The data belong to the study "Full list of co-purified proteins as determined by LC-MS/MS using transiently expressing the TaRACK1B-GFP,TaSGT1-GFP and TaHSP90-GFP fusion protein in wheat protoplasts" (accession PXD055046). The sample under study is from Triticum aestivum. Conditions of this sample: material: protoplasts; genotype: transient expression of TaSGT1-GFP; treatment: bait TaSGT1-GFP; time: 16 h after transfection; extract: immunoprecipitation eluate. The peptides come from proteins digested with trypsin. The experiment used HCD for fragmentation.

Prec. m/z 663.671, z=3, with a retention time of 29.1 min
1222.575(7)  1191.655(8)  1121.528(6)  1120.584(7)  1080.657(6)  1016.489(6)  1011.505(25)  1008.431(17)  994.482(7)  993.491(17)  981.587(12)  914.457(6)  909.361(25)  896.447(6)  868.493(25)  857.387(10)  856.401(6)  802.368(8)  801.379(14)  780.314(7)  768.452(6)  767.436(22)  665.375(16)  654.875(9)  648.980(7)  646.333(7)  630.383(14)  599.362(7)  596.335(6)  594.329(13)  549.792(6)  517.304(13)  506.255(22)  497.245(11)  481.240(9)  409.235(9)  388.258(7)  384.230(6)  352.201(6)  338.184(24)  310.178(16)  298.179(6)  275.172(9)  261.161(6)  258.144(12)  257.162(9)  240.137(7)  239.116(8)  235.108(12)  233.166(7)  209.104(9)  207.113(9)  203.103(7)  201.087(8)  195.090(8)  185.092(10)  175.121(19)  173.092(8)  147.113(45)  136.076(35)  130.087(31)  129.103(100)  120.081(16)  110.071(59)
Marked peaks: y1 +K at 147.113; y2 +Q at 275.172; y3 +I at 388.258; y4 +E at 517.304; y5 +I at 630.383; y6 +H at 767.436; y6^2+ at 384.230; y7 +T at 868.493; y8 +I at 981.587; y9 +V at 1080.657; b8 at 780.314; b9 +E at 909.361; b10 +V at 1008.431; b11 +I at 1121.528; b12 +T at 1222.575; b15^2+ +HIE at 801.379; y1-H2O at 129.103; y1-NH3 at 130.087; y2-H2O at 257.162; y2-NH3 at 258.144; y10-H2O at 1191.655; y10-H2O^2+ at 596.335; internal ITH at 352.201; internal THIE at 481.240; imm. H at 110.071
Putative peptide: KMDSGSSSEVITHIEIQK, probability 0.99
Explained intensity: 53%
Bonds covered: 10 of 17
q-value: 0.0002